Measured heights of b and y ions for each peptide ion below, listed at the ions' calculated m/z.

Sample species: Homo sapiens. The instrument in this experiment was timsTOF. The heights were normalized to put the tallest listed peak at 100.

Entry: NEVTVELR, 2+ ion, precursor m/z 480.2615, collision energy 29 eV
244.093  23 b2+
288.203  85 y2+
343.161  45 b3+
417.246  7 y3+
516.314  35 y4+
617.362  100 y5+
716.430  28 y6+
845.473  49 y7+

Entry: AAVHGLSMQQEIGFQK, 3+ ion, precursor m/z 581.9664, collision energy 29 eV
275.171  36 y2+
384.197  44 b8++
422.240  33 y3+
436.230  20 b5+
479.261  40 y4+
489.256  47 y8++
549.314  19 b6+
592.345  38 y5+
636.346  100 b7+
661.830  41 b13++
721.388  30 y6+
767.387  83 b8+
849.446  38 y7+
895.445  38 b9+
977.505  21 y8+
1023.504  26 b10+

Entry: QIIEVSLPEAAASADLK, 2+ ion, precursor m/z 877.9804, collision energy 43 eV
242.150  100 b2+
375.224  94 y3+
446.261  49 y4+
484.277  81 b4+
533.293  62 y5+
583.345  66 b5+
604.330  69 y6+
670.377  28 b6+
675.367  96 y7+
746.404  84 y8+
783.461  23 b7+
875.447  93 y9+
880.514  82 b8+
972.500  90 y10+
1085.584  40 y11+
1172.616  51 y12+
1513.811  48 y15+

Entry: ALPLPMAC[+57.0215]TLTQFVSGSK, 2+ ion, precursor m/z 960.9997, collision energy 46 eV
282.181  20 b3+
378.198  85 y4+
395.265  100 b4+
624.335  52 y6+
694.396  31 b7+
853.441  43 y8+
966.525  36 y9+
1067.573  39 y10+
1068.558  45 b10+
1298.641  36 y12+
1429.681  31 y13+

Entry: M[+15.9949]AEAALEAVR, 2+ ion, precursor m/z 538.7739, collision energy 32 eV
274.187  40 y2+
345.224  20 y3+
474.267  100 y4+
490.197  24 b5+
587.351  93 y5+
858.468  45 y8+

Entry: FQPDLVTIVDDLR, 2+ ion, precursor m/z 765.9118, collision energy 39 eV
276.134  42 b2+
288.203  43 y2+
403.230  80 y3+
518.257  32 y4+
601.298  56 b5+
617.325  100 y5+
730.409  47 y6+
831.457  71 y7+
930.525  9 y8+
1043.609  44 y9+
1255.689  86 y11+

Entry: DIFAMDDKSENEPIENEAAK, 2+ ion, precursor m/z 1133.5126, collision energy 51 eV
376.187  88 b3+
532.273  53 y5+
578.264  47 b5+
661.315  90 y6+
693.291  43 b6+
871.452  18 y8+
936.413  45 b8+
1023.445  100 b9+
1114.537  11 y10+

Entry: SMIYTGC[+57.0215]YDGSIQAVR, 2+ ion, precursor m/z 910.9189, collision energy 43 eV
473.283  100 y4+
596.275  31 b5+
730.421  36 y7+
845.448  51 y8+
1225.563  61 y11+
1326.611  43 y12+

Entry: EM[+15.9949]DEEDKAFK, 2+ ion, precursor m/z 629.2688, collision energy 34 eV
277.085  42 b2+
365.218  38 y3+
493.313  43 y4+
521.155  50 b4+
608.340  75 y5+
650.197  43 b5+
866.425  100 y7+
893.319  39 b7+
964.356  45 b8+
981.452  51 y8+

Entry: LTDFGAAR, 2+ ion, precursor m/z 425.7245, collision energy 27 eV
330.166  67 b3+
374.215  39 y4+
521.283  82 y5+
605.293  66 b6+
636.310  48 y6+
737.358  100 y7+

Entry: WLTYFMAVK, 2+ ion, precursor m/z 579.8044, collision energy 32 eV
246.181  49 y2+
300.171  60 b2+
317.218  42 y3+
401.218  23 b3+
448.259  70 y4+
595.327  53 y5+
758.391  37 y6+
859.438  100 y7+
972.522  6 y8+